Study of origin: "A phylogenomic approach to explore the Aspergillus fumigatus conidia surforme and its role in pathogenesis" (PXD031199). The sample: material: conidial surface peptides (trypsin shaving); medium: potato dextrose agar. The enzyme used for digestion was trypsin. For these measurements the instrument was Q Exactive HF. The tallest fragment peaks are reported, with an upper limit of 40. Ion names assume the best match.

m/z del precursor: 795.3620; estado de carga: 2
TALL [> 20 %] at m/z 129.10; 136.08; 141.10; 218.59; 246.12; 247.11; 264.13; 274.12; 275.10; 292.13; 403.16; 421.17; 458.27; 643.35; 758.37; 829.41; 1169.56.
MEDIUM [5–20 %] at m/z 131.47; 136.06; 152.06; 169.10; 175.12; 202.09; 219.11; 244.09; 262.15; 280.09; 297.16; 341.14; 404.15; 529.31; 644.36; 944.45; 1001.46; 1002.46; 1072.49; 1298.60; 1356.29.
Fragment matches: {"175.12": "y_1 +R", "262.15": "y_2 +S", "458.27": "y_4 +PV", "529.31": "y_5 +A", "643.35": "y_6 +N", "758.37": "y_7 +D", "829.41": "y_8 +A", "944.45": "y_9 +D", "1001.46": "y_10 +G", "1072.49": "y_11 +A", "1169.56": "y_12 +P", "1298.60": "y_13 +E", "292.13": "b_2 +QY", "421.17": "b_3 +E", "274.12": "b_2-H2O", "275.10": "b_2-NH3", "403.16": "b_3-H2O", "404.15": "b_3-NH3", "264.13": "a_2", "141.10": "PA-CO internal", "169.10": "PA internal", "244.09": "AGD internal", "341.14": "PAGD internal", "136.08": "immonium Y", "1002.46": "y_10 M+1"}
Peptide candidates:
1. QYEPAGDADNAPVSR (confidence 99%)
PTMs: none; Precursor mass error: -1.5 ppm; Matched intensity: 75%; Observed mass: 1588.709 Da